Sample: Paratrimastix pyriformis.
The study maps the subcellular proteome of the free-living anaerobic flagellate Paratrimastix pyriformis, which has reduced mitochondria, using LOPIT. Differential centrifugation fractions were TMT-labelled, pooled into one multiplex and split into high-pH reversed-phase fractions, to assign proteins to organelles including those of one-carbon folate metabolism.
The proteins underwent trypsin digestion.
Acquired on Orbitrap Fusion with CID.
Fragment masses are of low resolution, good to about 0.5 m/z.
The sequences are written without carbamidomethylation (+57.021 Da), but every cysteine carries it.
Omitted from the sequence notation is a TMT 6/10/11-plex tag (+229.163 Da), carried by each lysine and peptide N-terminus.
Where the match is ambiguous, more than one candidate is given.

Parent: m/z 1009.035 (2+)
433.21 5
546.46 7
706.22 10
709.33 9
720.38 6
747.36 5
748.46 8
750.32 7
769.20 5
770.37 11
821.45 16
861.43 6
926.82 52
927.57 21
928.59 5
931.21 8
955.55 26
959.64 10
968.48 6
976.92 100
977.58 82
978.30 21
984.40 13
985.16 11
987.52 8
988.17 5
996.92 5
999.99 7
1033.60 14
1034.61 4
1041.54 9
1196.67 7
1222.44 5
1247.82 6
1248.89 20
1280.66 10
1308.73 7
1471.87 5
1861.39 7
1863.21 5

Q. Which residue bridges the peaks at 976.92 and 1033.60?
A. The step is 56.68; glycine (G) has residue mass 57.02 and matches it.

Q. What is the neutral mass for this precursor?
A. In daltons, 2016.055, from (m/z − 1.00728) × 2.

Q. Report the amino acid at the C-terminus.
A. Residue: lysine (K).

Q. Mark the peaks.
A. 433.21 = y2, 546.46 = y3, 709.33 = y4, 750.32 = b5, 821.45 = b6, 861.43 = y6-H2O, 959.64 = y7-NH3, 976.92 = y7, 984.40 = b7, 999.99 = precursor-H2O²⁺, 1033.60 = y8, 1034.61 = y8+i, 1041.54 = b8, 1196.67 = y9, 1280.66 = a11, 1308.73 = b11, 1471.87 = b12

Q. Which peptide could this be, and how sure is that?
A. MTCGAAYGPGIYLGK
Certainty: firm

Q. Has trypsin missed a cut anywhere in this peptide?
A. Missed sites: 0.